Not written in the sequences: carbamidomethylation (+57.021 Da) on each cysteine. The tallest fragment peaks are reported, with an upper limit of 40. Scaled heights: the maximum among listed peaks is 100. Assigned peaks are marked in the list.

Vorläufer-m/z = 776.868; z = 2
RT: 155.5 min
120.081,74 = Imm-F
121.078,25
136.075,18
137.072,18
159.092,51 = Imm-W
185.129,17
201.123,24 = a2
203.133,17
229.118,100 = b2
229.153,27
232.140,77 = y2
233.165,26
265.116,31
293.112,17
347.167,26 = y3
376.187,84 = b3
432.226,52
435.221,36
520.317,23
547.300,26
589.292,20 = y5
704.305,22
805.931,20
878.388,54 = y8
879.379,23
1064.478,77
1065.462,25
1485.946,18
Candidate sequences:
#1 VEFLWSSDEIN(+0.98)GR - 99%
Chemical formula: C69H101N17O24; Calculated monoisotopic mass: 1551.7205 Da; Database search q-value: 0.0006; Protein: tyrosine--tRNA ligase (LOC112283512, A9RKG5); Position in protein: 149-161; Observed mass: 1551.721 Da

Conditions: The sample under study is from Physcomitrium patens. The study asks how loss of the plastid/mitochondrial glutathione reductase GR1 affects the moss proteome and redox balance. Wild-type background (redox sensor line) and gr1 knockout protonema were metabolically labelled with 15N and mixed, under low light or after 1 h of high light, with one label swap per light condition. Experimental condition: material: protonema; treatment: low light; mixed genotypes: wild type background (plastid roGFP2 sensor line) and gr1 knockout. Proteolysis: trypsin. Note that the data were acquired on Q Exactive with HCD fragmentation.